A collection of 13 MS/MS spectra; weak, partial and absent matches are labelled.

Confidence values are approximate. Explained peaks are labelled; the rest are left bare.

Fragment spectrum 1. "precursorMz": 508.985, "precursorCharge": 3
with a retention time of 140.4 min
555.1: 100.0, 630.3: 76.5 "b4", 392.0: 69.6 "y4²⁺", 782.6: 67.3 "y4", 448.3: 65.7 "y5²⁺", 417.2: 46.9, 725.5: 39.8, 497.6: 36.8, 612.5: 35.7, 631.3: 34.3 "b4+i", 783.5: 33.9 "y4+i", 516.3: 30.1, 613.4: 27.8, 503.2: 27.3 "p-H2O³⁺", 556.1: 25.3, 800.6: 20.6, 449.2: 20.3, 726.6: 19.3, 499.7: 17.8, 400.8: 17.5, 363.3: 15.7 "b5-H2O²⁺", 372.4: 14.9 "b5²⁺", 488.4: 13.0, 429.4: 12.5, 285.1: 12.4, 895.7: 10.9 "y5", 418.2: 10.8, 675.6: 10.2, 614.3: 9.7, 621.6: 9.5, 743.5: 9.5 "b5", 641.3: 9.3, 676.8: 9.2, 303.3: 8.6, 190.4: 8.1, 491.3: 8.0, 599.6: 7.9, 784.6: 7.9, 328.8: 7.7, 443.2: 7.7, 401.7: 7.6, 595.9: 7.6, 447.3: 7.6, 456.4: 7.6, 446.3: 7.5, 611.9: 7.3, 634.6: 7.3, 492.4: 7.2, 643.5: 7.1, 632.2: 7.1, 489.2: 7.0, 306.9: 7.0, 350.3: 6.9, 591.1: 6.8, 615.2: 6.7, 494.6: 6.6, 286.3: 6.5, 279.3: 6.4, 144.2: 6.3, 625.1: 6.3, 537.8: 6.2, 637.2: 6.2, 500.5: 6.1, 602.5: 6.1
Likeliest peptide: (tmt)-ANQSLK(tmt)HLR
Assignment confidence: 35%
Precursor neutral mass: 1523.933 Da

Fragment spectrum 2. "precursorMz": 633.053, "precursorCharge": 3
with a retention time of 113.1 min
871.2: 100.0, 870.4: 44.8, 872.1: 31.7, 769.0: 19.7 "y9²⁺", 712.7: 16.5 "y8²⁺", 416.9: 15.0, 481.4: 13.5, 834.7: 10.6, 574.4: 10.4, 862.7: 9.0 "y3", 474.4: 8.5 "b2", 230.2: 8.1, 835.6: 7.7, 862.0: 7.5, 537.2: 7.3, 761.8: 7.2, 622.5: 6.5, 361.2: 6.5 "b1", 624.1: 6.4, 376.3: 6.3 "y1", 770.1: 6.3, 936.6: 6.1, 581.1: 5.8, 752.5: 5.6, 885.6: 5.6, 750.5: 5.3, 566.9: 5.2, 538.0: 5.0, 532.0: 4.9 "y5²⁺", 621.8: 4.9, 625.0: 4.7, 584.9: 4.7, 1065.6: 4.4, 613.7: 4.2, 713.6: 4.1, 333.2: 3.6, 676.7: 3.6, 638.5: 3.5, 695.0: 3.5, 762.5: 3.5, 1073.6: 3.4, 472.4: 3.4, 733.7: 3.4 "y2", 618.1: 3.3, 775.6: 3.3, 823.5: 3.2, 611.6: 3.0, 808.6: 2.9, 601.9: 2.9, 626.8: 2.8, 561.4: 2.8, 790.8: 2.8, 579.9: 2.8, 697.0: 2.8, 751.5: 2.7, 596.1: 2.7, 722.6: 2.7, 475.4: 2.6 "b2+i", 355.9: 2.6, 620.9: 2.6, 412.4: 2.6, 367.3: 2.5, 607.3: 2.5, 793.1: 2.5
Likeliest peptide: (tmt)-MLVDFLSEK(tmt)K(tmt)
Assignment confidence: 85%
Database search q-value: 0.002; Precursor neutral mass: 1896.137 Da

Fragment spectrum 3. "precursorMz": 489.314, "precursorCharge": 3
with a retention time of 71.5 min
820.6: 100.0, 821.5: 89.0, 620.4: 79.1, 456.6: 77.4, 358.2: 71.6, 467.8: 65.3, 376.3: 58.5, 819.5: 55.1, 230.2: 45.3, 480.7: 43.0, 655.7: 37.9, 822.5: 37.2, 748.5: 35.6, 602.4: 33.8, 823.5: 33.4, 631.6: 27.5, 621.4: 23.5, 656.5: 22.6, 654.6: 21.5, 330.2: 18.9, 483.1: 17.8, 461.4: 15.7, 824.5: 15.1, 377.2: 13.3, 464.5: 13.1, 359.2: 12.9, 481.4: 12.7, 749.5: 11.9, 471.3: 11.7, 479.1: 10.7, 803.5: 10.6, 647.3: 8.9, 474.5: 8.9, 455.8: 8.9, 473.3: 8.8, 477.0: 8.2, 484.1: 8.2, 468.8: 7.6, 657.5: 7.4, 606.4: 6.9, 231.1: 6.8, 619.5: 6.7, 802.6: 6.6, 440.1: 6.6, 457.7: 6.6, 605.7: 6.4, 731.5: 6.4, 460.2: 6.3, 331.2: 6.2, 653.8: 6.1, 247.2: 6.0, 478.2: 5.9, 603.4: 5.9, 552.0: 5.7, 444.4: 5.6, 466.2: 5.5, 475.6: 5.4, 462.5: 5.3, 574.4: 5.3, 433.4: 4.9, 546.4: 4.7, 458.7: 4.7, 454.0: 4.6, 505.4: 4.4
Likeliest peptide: not identified
Precursor neutral mass: 1464.920 Da

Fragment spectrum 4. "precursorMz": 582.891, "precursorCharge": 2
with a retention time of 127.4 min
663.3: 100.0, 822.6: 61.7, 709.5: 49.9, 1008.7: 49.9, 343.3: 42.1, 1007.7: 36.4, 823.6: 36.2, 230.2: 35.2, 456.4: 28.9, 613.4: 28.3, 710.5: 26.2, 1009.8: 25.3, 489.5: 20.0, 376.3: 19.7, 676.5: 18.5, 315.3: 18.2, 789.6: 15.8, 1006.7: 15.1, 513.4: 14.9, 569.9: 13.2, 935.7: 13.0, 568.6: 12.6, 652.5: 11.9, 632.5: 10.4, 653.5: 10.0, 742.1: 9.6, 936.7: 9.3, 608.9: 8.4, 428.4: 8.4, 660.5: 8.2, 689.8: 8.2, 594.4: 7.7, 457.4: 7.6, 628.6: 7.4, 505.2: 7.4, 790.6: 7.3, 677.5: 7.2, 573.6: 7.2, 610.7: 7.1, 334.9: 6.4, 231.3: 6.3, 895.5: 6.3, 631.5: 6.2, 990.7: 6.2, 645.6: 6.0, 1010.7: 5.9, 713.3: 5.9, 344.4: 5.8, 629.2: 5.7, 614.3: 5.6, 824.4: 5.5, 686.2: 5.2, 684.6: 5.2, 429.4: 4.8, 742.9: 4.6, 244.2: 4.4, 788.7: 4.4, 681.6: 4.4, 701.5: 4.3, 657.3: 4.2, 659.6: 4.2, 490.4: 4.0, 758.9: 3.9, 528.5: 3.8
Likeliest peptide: none found
Precursor neutral mass: 1163.767 Da

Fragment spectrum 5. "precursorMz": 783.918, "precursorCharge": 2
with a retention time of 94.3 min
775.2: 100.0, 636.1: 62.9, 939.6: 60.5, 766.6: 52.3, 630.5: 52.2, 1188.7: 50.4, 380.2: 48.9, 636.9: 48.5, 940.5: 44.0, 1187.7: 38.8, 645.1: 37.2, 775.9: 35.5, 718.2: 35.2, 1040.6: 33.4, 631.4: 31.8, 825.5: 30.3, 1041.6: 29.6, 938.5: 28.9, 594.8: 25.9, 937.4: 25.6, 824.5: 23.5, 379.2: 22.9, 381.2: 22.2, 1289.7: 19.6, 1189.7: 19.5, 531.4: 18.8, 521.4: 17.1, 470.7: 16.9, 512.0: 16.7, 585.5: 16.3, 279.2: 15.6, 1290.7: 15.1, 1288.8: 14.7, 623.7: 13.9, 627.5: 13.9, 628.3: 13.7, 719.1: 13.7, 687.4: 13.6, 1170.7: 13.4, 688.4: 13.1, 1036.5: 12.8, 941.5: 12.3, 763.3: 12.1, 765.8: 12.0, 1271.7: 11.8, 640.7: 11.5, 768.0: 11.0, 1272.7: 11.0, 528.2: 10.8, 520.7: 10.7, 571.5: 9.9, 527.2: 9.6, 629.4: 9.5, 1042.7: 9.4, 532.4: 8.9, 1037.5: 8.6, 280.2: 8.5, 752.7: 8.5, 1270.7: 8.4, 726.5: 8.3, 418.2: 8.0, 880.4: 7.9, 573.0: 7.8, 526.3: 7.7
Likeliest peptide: unassigned
Precursor neutral mass: 1565.821 Da

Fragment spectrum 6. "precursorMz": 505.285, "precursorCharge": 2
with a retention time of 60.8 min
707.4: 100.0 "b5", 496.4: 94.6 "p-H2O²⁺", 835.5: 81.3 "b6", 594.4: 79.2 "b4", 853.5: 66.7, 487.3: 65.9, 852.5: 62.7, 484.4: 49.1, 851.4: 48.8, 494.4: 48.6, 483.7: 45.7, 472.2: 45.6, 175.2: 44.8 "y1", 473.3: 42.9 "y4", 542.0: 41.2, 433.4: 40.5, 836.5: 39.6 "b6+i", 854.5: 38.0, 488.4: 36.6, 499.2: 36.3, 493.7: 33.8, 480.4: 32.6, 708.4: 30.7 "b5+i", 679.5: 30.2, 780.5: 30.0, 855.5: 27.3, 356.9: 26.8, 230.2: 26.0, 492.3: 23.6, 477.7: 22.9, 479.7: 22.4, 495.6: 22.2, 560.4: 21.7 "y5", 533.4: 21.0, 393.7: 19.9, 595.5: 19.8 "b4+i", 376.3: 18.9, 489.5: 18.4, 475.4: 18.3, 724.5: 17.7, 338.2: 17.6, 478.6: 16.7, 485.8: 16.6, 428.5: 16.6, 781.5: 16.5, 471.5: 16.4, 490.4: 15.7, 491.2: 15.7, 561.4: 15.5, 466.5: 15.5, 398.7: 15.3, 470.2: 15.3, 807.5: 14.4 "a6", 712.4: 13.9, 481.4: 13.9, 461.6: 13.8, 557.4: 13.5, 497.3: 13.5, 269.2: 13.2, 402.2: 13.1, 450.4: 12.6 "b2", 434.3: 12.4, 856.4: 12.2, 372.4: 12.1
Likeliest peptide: (tmt)-GYSGLQR
Assignment confidence: 65%
Precursor neutral mass: 1008.555 Da

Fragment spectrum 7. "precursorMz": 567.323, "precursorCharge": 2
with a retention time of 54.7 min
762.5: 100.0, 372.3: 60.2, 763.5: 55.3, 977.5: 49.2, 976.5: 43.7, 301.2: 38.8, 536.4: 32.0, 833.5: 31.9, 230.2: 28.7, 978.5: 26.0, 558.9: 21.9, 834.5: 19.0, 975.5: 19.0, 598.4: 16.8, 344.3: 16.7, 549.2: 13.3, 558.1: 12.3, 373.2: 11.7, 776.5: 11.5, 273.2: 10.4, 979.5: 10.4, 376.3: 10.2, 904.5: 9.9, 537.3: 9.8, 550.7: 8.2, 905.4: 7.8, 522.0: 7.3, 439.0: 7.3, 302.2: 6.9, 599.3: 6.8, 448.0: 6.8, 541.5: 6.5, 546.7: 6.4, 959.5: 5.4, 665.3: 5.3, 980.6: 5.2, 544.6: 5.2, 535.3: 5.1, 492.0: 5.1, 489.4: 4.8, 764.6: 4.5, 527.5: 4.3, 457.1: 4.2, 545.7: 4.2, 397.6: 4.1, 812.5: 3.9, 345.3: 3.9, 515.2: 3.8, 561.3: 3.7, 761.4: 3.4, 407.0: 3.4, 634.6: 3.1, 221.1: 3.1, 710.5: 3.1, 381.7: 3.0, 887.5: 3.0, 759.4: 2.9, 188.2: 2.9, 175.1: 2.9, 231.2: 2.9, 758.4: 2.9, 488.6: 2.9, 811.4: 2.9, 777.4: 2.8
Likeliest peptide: no confident match
Precursor neutral mass: 1132.631 Da

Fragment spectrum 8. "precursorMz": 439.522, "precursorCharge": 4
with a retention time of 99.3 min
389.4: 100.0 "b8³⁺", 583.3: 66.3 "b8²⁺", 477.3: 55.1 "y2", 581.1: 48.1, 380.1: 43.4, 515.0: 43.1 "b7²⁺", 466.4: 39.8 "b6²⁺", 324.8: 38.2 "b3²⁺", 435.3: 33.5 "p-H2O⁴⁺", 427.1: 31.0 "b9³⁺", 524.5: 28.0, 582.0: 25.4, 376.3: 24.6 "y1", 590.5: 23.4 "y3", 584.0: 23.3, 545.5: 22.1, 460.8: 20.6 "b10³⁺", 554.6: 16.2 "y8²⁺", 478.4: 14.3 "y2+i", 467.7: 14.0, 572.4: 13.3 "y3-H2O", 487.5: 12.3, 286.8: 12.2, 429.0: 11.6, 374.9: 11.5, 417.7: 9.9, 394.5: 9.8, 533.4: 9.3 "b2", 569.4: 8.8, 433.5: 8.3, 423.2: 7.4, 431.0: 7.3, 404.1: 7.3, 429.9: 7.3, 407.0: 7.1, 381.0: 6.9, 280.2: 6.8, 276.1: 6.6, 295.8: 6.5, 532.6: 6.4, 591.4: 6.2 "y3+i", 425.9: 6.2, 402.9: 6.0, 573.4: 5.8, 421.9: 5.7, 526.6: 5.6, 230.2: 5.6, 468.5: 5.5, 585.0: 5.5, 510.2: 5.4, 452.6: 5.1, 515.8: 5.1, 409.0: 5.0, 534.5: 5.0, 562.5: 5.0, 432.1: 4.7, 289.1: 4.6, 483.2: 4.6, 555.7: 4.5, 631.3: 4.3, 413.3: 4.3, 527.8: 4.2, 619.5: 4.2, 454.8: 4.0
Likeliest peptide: (tmt)-RFDVLAPHLTK(tmt)
Assignment confidence: 80%
Precursor neutral mass: 1754.059 Da

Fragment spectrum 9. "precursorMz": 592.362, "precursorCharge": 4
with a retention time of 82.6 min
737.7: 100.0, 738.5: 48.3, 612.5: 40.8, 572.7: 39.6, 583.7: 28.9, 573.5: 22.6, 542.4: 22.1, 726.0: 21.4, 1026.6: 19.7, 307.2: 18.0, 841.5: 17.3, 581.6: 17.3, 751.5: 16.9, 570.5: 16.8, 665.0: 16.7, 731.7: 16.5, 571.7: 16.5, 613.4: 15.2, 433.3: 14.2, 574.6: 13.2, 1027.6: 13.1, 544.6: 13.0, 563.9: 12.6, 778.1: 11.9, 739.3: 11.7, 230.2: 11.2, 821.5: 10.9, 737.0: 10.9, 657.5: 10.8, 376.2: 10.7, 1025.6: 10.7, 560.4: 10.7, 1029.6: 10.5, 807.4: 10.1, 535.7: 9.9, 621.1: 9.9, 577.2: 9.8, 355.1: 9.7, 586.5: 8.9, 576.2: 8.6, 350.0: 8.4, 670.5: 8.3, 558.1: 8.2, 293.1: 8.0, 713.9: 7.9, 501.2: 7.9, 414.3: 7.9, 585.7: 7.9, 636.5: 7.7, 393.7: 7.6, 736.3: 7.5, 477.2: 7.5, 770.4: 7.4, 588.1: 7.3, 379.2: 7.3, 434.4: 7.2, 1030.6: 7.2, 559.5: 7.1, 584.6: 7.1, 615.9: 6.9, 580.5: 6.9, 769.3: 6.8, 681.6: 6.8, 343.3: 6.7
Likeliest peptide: unknown
Precursor neutral mass: 2365.419 Da

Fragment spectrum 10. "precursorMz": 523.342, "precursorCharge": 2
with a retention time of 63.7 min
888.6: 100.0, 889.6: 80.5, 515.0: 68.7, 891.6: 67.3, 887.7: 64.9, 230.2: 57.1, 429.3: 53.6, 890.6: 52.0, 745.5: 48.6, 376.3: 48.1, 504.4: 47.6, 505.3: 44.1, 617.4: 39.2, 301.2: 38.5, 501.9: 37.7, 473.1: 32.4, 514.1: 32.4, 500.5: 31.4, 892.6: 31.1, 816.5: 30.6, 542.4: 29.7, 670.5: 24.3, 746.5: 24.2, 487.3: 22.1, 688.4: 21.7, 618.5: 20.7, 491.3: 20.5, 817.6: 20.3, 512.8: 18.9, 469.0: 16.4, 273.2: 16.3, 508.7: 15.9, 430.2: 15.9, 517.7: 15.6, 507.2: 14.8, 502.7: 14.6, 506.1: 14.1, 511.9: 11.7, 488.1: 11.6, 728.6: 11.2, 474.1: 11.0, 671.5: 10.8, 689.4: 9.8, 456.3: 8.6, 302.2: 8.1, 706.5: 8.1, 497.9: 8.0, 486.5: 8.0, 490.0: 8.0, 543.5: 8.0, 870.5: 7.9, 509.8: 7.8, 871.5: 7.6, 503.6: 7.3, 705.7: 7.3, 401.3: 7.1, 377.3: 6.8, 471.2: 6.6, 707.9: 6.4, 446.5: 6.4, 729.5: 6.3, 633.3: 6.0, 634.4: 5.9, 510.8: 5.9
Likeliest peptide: unassigned
Precursor neutral mass: 1044.669 Da

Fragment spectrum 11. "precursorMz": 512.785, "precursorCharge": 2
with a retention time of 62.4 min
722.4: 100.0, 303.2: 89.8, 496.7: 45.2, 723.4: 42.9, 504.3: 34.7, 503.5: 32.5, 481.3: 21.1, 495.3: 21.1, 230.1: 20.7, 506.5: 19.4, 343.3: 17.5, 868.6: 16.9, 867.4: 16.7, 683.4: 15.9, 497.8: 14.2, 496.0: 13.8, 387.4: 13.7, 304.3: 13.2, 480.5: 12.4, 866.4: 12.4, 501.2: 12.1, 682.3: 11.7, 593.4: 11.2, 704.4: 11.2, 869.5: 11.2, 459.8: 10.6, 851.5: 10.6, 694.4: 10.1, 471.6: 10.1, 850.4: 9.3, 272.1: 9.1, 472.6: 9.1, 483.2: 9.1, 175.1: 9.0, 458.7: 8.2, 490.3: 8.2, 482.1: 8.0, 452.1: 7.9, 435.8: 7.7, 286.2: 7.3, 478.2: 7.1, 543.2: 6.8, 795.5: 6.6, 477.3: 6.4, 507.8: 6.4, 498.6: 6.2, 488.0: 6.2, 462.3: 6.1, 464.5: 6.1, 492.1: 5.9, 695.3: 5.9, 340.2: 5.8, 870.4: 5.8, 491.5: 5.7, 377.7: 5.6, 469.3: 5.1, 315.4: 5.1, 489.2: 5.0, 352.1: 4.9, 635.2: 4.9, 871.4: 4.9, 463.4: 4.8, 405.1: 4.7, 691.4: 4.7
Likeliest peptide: unidentified
Precursor neutral mass: 1023.555 Da

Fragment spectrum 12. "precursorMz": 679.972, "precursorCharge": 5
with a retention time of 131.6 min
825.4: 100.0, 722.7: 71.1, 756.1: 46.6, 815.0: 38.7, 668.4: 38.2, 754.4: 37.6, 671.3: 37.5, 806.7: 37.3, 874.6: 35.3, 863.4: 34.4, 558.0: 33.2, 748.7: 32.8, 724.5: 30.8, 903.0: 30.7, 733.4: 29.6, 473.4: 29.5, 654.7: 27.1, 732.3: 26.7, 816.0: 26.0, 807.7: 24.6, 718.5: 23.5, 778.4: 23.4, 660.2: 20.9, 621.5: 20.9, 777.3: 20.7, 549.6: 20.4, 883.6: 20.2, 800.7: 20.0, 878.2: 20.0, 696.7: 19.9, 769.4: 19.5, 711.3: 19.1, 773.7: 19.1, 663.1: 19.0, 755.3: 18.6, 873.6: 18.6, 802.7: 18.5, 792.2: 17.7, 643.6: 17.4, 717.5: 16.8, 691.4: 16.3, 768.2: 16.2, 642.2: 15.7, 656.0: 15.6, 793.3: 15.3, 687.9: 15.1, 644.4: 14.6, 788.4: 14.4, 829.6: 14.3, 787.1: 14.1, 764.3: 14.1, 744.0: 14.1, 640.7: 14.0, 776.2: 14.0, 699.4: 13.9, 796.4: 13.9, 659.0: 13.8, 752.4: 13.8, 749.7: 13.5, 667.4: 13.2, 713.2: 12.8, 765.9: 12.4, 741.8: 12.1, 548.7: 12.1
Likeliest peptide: none found
Precursor neutral mass: 3394.824 Da

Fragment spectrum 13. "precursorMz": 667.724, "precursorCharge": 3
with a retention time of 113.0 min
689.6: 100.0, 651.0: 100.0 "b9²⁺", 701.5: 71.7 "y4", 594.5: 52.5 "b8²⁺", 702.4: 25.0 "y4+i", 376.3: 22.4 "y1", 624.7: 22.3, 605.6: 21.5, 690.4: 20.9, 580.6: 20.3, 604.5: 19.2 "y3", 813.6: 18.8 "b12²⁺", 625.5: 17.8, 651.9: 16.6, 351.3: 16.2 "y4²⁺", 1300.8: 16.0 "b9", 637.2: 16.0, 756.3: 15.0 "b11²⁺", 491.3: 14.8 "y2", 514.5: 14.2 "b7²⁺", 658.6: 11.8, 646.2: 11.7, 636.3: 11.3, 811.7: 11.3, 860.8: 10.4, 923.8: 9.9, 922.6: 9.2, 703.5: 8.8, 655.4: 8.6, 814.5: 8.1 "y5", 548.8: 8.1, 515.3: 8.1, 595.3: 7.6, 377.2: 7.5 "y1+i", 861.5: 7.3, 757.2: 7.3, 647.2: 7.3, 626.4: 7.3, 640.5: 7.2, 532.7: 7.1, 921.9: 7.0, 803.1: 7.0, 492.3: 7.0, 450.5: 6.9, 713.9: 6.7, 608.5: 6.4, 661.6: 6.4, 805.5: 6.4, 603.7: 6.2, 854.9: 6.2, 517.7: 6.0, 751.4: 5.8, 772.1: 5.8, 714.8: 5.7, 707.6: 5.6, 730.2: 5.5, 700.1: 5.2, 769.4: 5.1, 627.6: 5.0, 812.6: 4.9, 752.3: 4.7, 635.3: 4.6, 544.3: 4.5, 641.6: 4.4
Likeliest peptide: (tmt)-RLNLATEC(cam)LPLDK(tmt)
Assignment confidence: 90%
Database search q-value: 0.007; Species: Homo sapiens; Precursor neutral mass: 2000.150 Da

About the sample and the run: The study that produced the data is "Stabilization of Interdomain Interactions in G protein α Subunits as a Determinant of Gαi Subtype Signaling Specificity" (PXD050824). In terms of species, the sample is from Homo sapiens. Proteins were subjected to digestion with trypsin. Fragment spectra were generated by CID and measured on Orbitrap Fusion. Low-resolution MS/MS; allow 0.5 m/z on fragment masses.